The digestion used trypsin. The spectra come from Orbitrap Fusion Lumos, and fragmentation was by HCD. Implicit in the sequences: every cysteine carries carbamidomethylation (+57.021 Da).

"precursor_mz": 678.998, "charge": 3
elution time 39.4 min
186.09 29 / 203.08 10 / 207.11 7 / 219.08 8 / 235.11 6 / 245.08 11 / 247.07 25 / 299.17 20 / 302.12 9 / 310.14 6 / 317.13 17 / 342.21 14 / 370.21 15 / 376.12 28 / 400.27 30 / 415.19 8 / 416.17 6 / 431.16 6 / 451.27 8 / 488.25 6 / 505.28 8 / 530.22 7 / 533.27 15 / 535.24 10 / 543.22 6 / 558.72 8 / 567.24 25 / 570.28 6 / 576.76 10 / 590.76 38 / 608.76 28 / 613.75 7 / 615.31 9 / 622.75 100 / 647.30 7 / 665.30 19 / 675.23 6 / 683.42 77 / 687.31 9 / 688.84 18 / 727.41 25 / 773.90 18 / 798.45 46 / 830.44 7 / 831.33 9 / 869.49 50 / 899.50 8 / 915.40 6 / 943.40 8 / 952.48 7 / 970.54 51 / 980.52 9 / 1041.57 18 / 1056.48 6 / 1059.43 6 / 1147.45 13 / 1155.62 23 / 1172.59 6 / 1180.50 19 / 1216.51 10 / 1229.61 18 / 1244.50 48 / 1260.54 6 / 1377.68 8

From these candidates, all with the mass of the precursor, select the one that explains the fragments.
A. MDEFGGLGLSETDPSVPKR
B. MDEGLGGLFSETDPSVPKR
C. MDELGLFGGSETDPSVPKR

Option C, MDELGLFGGSETDPSVPKR.

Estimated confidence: 99%
Labelled peaks: 219.08 a2, 247.07 b2, 342.21 y6²⁺, 376.12 b3, 400.27 y3, 415.19 internal-DELG, 615.31 y12²⁺, 683.42 y6, 688.84 y13²⁺, 773.90 y15²⁺, 798.45 y7, 830.44 y16²⁺, 899.50 y8, 952.48 y18²⁺, 1172.59 y11, 1229.61 y12
Probable co-eluting peptide: AMNATAAYIYIR/2 at m/z 679.35, with 203.08 b2, 317.13 b3, 451.27 y3, 727.41 y5, 869.49 y7, 970.54 y8, 1041.57 y9, 1155.62 y10